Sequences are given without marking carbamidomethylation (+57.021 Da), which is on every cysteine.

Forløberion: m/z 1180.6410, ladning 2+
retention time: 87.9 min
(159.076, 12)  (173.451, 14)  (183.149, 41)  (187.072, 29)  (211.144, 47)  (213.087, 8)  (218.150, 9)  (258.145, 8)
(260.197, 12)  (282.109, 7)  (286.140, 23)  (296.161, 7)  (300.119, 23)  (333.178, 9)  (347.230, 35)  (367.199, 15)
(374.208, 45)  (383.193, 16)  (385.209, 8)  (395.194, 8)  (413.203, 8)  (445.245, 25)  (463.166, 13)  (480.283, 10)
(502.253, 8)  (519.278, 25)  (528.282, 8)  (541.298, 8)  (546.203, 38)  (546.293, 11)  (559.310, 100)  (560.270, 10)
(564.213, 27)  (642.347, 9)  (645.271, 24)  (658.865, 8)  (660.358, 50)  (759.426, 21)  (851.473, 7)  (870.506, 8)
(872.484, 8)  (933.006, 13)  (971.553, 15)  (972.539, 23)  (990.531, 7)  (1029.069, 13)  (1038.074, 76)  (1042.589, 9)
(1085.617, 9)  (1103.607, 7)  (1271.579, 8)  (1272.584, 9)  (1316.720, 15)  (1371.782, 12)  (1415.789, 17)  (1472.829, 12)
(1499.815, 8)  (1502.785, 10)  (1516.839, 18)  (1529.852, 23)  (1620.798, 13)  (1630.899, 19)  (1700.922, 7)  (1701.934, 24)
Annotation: [(159.076, "a2"), (183.149, "internal PL-CO"), (187.072, "b2"), (211.144, "internal PL"), (213.087, "internal PD"), (258.145, "a3"), (260.197, "y2"), (282.109, "internal PDS-H2O"), (286.140, "b3"), (300.119, "internal PDS"), (347.230, "y3"), (374.208, "internal PLY"), (383.193, "b4"), (413.203, "internal VTPD"), (445.245, "internal PLYA"), (541.298, "y5-H2O"), (546.293, "internal PLYAT"), (559.310, "y5"), (642.347, "y6-H2O"), (660.358, "y6"), (759.426, "y7"), (851.473, "y17²⁺"), (933.006, "y18²⁺"), (972.539, "y9"), (1029.069, "y20-H2O²⁺"), (1038.074, "y20²⁺"), (1085.617, "y10"), (1371.782, "y13"), (1472.829, "y14"), (1502.785, "b15"), (1529.852, "y15"), (1630.899, "y16"), (1700.922, "b17"), (1701.934, "y17")]
Putative peptide: DAVPLYATGTGSK(+14.02)INVVTPDSLK - 85%
Mods: methylation on K13
Chemical formula: C105H174N26O35
Calculated monoisotopic mass: 2359.2635 Da
Error: +1.7 ppm
Backbone bonds with an ion: 17 of 22
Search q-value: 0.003
Protein: Outer membrane autotransporter barrel domain protein (HMPREF0397_1639, D5REK4)
Taxon: Fusobacterium nucleatum

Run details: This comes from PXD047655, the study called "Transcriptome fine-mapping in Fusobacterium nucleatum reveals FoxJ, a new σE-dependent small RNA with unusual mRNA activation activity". The sample was sourced from Fusobacterium nucleatum subsp. nucleatum ATCC 23726. Sample conditions: strain: ATCC 23726; material: cells; genome: NZ_CP028109.1. The digest was prepared with trypsin. Mass spectrometer: Orbitrap Fusion. Fragmentation method: HCD.